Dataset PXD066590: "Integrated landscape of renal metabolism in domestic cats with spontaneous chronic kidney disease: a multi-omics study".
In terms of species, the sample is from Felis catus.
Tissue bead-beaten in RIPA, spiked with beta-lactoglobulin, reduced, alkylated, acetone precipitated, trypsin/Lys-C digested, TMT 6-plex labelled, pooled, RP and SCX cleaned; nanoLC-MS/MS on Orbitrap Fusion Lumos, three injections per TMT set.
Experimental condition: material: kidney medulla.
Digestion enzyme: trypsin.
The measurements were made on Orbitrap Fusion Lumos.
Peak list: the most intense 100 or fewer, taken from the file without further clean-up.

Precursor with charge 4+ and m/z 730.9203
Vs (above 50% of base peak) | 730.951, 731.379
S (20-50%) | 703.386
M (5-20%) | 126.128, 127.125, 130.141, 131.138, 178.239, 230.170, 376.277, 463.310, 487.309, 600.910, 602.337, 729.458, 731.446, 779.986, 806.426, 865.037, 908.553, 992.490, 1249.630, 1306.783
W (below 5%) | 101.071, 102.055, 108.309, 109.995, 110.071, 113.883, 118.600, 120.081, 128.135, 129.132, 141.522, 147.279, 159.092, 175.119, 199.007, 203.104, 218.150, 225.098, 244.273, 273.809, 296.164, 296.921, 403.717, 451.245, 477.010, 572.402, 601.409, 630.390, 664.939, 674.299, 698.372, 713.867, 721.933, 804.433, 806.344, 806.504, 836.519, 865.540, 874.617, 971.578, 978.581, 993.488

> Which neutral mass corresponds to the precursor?
2919.652 Da, found by subtracting 1.00728 from the m/z and multiplying the difference by 4.

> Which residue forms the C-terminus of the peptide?
Lysine (K).

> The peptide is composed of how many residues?
Number of residues: 21.

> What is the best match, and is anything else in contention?
1. (+229.16)-VFSNEADLSGITEQGPLK(+229.16)LSK(+229.16)	99%

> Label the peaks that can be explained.
376.277 = y1 +K(+229.16), 463.310 = y2 +S, 572.402 = y6(2+), 600.910 = y7(2+) +G, 664.939 = y8(2+) +Q, 779.986 = y10(2+) +TE, 836.519 = y11(2+) +I, 865.037 = y12(2+) +G, 908.553 = y13(2+) +S, 806.426 = b5, 992.490 = b7 +AD, 1249.630 = b10 +LSG, 101.071 = immonium Q, 102.055 = immonium E, 120.081 = immonium F, 230.170 = tag ion, 126.128 = tag reporter, 127.125 = tag reporter, 128.135 = tag reporter, 129.132 = tag reporter, 130.141 = tag reporter, 131.138 = tag reporter, 601.409 = y7(2+) iso1, 865.540 = y12(2+) iso1, 993.488 = b7 iso1